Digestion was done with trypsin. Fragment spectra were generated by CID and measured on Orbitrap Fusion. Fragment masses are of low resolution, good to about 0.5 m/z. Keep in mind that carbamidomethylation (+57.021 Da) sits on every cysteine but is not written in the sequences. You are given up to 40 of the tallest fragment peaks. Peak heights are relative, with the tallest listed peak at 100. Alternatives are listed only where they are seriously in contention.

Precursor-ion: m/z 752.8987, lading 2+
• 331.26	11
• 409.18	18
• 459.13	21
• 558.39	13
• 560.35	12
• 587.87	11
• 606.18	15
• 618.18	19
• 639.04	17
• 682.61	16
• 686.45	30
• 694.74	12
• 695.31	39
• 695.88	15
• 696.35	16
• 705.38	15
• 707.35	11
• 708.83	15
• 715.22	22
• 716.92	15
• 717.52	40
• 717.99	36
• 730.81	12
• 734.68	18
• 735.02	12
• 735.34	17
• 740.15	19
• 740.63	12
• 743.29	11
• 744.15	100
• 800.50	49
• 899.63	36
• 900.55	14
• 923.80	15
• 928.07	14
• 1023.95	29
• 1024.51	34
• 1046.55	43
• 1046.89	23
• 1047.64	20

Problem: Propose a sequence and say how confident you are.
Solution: DNTKFVNGAVVGQR 0.99

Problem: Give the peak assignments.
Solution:
331.26	b3
459.13	b4 or y4
558.39	y5
587.87	y11++
606.18	b5
686.45	y7
695.31	y13++
705.38	b6
744.15	precursor-H2O++
800.50	y8
899.63	y9
900.55	y9 isotope
1046.55	y10

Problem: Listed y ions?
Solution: y5, y7, y8, y9, y10, y11 and y13.

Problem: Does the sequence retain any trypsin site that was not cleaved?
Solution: Yes, 1: after K4.

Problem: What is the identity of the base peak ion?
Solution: The ion observed at m/z 744.15 is precursor-H2O++. It represents the whole peptide after loss of water.